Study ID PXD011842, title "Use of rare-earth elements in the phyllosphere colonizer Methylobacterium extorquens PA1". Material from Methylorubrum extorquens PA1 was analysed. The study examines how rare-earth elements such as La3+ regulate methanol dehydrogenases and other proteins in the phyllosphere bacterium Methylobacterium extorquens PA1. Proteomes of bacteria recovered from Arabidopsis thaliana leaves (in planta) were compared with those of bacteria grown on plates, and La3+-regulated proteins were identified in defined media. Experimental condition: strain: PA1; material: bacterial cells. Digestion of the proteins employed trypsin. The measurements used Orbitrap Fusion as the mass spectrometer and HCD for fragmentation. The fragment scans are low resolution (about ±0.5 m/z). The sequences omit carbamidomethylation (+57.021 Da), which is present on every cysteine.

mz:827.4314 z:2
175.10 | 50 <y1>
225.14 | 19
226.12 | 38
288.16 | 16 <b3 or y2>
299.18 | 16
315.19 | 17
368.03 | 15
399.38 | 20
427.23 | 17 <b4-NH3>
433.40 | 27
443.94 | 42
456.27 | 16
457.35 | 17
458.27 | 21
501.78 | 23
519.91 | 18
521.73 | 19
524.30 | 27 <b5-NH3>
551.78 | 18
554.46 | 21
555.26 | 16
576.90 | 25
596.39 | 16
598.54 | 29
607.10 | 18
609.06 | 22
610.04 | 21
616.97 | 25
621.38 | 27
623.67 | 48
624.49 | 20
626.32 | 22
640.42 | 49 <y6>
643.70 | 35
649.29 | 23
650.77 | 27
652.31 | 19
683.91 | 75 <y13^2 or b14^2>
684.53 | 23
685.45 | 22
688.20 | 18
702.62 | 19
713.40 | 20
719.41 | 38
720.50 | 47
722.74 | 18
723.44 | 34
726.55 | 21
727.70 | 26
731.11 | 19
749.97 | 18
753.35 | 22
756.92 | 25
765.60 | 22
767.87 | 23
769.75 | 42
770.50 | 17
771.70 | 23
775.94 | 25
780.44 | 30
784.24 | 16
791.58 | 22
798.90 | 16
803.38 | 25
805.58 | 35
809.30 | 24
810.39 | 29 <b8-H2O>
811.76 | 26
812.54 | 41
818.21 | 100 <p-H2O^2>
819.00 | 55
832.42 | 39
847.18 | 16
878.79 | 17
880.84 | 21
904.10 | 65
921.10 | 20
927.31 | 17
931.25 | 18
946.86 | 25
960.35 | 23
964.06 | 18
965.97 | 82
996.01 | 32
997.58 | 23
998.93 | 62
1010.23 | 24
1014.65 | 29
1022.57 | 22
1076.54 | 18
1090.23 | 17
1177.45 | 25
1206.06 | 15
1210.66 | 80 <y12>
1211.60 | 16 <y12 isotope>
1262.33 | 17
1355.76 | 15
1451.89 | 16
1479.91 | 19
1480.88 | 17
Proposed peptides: {"SAERPTGEVSPPSAIR": "90%"}
Molecular formula: C69H116N22O25; Calculated mass: 1652.8482 Da; Precursor mass error: +0.0 ppm; Cleavages seen: 3 of 15; Neutral mass: 1652.848 Da